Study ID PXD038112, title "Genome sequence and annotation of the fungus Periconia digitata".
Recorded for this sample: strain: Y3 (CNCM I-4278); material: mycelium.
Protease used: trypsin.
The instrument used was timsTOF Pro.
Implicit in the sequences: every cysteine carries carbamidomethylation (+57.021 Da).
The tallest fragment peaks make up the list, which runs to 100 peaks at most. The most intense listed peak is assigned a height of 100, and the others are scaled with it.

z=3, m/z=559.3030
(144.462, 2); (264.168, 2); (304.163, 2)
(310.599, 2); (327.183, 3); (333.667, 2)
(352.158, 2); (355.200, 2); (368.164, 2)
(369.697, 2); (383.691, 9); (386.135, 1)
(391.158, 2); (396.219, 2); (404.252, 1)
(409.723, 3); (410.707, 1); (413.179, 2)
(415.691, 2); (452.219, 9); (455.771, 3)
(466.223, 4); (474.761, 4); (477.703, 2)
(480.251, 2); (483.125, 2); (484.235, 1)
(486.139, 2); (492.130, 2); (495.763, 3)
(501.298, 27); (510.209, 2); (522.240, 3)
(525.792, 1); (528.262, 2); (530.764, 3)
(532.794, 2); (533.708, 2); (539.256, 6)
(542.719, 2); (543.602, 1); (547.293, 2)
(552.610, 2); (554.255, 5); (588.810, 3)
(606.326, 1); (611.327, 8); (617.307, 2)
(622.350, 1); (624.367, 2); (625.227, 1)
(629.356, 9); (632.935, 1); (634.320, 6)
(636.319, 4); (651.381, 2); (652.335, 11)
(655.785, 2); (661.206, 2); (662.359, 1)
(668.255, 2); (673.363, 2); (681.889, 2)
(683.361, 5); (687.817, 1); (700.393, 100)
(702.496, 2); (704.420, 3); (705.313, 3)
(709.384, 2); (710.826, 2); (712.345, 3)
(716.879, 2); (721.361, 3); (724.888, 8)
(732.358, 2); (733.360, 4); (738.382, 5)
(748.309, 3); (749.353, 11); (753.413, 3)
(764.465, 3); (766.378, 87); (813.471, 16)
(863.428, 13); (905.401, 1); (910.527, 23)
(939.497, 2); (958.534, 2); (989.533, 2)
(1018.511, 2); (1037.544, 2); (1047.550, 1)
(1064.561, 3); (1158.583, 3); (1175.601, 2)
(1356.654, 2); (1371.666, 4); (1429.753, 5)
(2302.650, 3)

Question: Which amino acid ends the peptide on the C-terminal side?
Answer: Lysine (K).

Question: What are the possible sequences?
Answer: NISHSINPLAQPSGLK
Confidence: confident, 99%

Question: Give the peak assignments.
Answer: 700.393 y7, 766.378 b7, 501.298 y5, 910.527 y9, 813.471 y8, 863.428 b8, 749.353 b7-NH3, 652.335 b6, 452.219 b4, 383.691 b7²⁺, 629.356 y6, 724.888 y14²⁺, 539.256 b5, 634.320 b6-H2O, 738.382 a7, 683.361 y7-NH3, 455.771 y9²⁺, 1158.583 b11-NH3, 1175.601 b11, 480.251 b9-NH3²⁺, 396.219 internal NPLA, 1047.550 b10, 404.252 y4

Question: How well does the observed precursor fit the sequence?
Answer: Theoretical m/z 559.3090; mass error -10.8 ppm.

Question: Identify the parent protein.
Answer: glutamate--tRNA ligase (PDIGIT_LOCUS3067, A0A9W4XIS9), residues 568 to 583.

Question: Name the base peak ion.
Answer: m/z 700.393, ion y7, the last 7 residues (AQPSGLK), charge 1+.

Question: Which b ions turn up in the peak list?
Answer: b4, b5, b6, b7, b8, b10 and b11.